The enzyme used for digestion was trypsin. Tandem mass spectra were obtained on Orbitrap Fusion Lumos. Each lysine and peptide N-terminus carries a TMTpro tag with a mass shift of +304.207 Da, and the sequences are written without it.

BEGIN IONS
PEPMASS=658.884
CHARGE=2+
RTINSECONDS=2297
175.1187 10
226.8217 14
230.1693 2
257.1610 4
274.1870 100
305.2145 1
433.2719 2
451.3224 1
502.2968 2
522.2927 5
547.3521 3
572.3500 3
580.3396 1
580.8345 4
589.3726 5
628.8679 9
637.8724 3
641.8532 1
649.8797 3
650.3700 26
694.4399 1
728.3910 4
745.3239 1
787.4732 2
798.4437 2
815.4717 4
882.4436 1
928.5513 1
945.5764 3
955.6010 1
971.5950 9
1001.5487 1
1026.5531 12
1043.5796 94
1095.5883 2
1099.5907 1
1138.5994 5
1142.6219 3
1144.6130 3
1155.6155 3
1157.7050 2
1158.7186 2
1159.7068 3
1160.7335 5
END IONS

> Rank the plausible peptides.
QRPELDVR 98%

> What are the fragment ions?
175.12: y1, 274.19: y2, 502.30: y4, 728.39: y6, 433.27: b1, 589.37: b2, 815.47: b4, 928.55: b5, 1043.58: b6, 522.29: b6++, 257.16: y2-NH3, 572.35: b2-NH3, 798.44: b4-NH3, 1026.55: b6-NH3, 787.47: a4, 649.88: precursor-H2O++, 650.37: precursor-NH3++, 305.21: cleaved tag

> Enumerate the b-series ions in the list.
b1, b2, b4, b5 and b6.